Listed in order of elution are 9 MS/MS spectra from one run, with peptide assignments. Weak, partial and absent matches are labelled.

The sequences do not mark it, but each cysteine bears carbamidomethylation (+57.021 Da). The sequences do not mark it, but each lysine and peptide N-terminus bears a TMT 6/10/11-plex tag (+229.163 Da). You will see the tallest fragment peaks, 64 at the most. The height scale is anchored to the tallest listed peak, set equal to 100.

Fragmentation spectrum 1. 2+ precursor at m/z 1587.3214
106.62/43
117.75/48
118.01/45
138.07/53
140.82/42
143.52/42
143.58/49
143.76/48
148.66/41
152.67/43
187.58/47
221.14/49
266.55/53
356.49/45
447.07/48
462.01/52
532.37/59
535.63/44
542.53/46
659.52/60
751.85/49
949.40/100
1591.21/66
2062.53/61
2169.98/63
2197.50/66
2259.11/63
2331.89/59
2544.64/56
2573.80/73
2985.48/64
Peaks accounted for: no ion series assigned
Leading candidate: no peptide assigned

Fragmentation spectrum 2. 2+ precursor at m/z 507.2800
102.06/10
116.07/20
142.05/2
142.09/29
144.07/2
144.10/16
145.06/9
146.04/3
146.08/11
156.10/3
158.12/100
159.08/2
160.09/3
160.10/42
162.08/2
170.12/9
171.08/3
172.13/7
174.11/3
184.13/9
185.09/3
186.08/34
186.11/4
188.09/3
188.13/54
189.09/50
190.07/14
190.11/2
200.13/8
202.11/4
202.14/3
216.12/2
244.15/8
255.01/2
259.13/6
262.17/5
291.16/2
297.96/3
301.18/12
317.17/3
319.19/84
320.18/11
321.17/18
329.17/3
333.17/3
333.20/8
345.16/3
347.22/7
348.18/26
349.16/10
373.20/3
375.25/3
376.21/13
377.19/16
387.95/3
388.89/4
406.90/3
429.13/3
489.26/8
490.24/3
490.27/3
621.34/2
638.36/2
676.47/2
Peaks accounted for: no ion series assigned
Leading candidate: no confident match

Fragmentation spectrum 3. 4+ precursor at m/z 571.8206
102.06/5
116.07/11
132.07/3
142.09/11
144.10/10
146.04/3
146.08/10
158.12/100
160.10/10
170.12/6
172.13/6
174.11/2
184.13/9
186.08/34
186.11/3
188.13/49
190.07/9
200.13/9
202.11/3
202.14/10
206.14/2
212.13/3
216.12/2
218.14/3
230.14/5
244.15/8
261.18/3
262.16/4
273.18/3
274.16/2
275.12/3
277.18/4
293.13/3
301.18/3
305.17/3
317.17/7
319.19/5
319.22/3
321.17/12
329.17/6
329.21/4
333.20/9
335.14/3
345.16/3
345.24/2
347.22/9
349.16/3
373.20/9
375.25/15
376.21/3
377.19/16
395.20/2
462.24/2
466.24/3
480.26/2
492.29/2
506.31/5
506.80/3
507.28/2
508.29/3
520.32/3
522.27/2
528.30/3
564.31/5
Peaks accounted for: no ion series assigned
Leading candidate: no reliable match

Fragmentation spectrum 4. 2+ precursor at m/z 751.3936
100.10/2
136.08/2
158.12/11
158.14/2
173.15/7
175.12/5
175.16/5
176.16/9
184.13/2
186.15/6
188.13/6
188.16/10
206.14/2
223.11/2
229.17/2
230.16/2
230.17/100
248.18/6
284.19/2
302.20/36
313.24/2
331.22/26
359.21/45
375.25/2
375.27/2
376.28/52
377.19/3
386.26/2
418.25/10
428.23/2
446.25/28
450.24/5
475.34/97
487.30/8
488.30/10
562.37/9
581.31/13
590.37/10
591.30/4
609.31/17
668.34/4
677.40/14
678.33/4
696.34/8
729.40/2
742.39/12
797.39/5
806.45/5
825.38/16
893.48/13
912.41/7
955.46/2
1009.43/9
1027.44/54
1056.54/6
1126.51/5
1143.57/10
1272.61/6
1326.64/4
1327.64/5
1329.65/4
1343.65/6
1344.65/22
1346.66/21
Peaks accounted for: 136.08 -> immonium Y; 230.17 -> intact tag; 331.22 -> a1; 359.21 -> b1; 376.28 -> y1; 418.25 -> a2; 428.23 -> b2-H2O; 446.25 -> b2; 475.34 -> y2; 581.31 -> a3; 590.37 -> y3; 591.30 -> b3-H2O; 609.31 -> b3; 668.34 -> a4; 677.40 -> y4; 678.33 -> b4-H2O; 696.34 -> b4; 742.39 -> parent-H2O^2; 797.39 -> a5; 806.45 -> y5; 825.38 -> b5; 893.48 -> y6; 912.41 -> b6; 1009.43 -> b7-H2O; 1027.44 -> b7; 1056.54 -> y7; 1126.51 -> b8; 1143.57 -> y8
Leading candidate: ESYSESDVK
Est. probability: 0.99
Modified residues: only the fixed ones; Matched intensity: 72%; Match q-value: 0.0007; Source protein: Obscurin (Obscn, A2AAJ9); Residues: 8679-8687

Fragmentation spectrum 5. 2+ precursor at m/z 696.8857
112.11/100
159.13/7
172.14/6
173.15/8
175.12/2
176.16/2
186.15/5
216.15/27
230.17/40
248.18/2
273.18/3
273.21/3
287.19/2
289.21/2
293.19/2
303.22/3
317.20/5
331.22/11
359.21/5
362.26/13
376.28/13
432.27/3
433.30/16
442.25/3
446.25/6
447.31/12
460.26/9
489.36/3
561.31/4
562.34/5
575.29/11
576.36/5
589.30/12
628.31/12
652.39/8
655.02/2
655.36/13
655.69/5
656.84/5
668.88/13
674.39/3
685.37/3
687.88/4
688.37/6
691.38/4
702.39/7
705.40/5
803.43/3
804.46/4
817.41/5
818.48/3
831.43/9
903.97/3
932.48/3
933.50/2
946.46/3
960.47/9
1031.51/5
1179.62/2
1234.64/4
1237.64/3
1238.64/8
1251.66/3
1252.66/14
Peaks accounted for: 230.17 -> intact tag; 303.22 -> a1; 331.22 -> b1; 376.28 -> y1; 432.27 -> a2; 442.25 -> b2-H2O; 447.31 -> y2; 460.26 -> b2; 575.29 -> b3; 576.36 -> y3; 687.88 -> parent-H2O^2; 688.37 -> b4; 705.40 -> y4; 817.41 -> b5; 818.48 -> y5; 946.46 -> b6
Leading candidate: TEDLEEAK
Est. probability: 0.99
Modified residues: only the fixed ones; Matched intensity: 26%; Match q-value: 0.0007; Source protein: Myosin, heavy chain 15 (Myh15, E9Q264); Residues: 1374-1381

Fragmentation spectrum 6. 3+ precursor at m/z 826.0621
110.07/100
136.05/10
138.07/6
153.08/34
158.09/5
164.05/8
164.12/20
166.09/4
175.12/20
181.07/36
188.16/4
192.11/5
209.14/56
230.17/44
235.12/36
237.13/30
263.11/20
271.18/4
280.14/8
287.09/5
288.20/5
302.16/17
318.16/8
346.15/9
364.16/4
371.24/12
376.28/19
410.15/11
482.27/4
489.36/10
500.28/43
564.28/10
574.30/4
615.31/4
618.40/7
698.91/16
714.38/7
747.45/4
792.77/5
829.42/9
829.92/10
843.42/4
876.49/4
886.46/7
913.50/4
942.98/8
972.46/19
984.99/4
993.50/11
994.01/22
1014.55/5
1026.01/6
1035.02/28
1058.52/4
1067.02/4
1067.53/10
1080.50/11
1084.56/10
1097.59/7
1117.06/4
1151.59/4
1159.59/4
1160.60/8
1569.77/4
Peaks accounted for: no ion series assigned
Leading candidate: no reliable match

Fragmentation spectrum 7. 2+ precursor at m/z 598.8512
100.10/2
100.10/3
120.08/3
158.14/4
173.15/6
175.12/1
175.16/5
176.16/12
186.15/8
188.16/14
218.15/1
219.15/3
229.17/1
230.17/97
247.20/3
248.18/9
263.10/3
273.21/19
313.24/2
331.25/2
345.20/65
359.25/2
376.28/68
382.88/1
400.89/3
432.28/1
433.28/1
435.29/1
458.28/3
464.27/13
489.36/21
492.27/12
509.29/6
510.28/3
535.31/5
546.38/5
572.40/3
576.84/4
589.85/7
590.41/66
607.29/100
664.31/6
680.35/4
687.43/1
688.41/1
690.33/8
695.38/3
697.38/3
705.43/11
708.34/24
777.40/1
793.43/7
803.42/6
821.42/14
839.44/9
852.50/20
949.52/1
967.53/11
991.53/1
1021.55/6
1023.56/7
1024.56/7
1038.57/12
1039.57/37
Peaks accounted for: no ion series assigned
Leading candidate: no peptide assigned

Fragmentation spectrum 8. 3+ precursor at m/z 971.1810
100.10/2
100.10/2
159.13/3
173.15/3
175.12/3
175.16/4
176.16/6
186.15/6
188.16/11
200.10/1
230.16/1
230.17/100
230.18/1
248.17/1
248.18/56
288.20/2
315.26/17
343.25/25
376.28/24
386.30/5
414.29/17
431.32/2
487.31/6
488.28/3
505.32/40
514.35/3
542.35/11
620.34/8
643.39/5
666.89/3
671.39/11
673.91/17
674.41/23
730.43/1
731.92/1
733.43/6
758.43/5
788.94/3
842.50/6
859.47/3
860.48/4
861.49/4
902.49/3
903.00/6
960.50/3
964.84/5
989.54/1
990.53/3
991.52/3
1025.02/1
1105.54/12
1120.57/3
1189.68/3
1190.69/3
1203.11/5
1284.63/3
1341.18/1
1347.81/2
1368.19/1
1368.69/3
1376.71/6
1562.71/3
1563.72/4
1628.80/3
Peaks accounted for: no ion series assigned
Leading candidate: none found

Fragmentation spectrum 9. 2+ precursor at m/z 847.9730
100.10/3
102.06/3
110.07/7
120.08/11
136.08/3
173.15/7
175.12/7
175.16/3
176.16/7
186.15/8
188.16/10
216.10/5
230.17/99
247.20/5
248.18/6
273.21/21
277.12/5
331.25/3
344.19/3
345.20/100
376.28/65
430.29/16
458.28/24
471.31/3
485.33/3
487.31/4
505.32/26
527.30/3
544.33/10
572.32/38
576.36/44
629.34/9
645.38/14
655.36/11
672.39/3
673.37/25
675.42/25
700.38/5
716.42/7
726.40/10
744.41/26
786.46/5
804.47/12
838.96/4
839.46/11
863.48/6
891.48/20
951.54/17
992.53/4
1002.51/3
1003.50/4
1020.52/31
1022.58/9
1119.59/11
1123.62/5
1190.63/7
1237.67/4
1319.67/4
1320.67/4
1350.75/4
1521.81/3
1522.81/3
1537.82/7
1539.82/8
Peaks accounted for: 102.06 -> immonium E; 120.08 -> immonium F; 230.17 -> intact tag; 345.20 -> b1; 376.28 -> y1; 430.29 -> a2; 458.28 -> b2; 487.31 -> y2-H2O; 505.32 -> y2; 645.38 -> a4; 655.36 -> b4-H2O; 673.37 -> b4; 838.96 -> parent-H2O^2; 839.46 -> parent-NH3^2; 1022.58 -> y6; 1190.63 -> b8; 1237.67 -> y8; 1319.67 -> b9; 1320.67 -> b9+i; 1350.75 -> y9
Leading candidate: DLQSEFQLEK
Est. probability: 0.50

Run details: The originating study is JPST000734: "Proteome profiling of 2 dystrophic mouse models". Source organism: Mus musculus. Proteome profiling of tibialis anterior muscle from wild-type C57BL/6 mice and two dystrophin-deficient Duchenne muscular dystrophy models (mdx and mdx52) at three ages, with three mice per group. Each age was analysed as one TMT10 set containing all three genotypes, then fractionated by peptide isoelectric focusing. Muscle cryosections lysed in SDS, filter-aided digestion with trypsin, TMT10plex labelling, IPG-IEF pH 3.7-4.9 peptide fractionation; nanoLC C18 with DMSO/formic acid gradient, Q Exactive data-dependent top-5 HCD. Sample details: strain: C57BL/6 background; material: tibialis anterior muscle; health: mixed: healthy and Duchenne muscular dystrophy models; time: 16 weeks of age; multiplexed genotypes: wild type, mdx, mdx52 (3 mice each); fraction: IEF fraction 25. Digested with trypsin. The mass spectrometer used was Q Exactive, with HCD as the fragmentation method.